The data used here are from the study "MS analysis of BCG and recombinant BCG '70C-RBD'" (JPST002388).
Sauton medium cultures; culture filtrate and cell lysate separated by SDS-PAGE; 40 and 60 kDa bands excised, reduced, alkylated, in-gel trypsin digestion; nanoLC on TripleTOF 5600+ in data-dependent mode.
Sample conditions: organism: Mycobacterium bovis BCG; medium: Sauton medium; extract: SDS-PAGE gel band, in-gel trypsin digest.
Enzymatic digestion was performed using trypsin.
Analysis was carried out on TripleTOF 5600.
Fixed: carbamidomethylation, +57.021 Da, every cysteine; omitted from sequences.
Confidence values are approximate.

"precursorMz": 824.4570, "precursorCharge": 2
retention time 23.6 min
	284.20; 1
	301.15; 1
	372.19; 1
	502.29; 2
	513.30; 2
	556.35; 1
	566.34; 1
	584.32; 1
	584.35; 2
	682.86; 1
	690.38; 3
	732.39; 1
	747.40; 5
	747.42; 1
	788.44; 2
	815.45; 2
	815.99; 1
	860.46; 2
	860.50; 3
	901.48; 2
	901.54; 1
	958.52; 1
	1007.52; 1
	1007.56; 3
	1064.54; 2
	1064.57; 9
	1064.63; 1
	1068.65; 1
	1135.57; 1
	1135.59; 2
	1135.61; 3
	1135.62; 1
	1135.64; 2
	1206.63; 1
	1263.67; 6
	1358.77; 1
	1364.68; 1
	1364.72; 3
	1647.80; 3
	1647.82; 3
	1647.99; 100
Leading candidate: ALVTGAAGFIGSTLVDR
Match confidence: 0.99
Modified residues: none
Chemical formula: C73H122N20O23
Calculated monoisotopic mass: 1646.8992 Da
Share of listed intensity explained: 31%
Cleavages seen: 12 of 16
Fragment assignments:
284.20,b3+
301.15,internal TGAA
372.19,y3-NH3+
502.29,y4+
513.30,b6+
556.35,a7+
566.34,b7-H2O+
584.35,b7+
682.86,y14++
690.38,y6+
732.39,y15++
747.40,y7+
788.44,b9+
815.45,precursor-H2O++
860.50,y8+
901.54,b10+
958.52,b11+
1007.56,y9+
1064.57,y10+
1135.61,y11+
1206.63,y12+
1263.67,y13+
1358.77,b15+
1364.72,y14+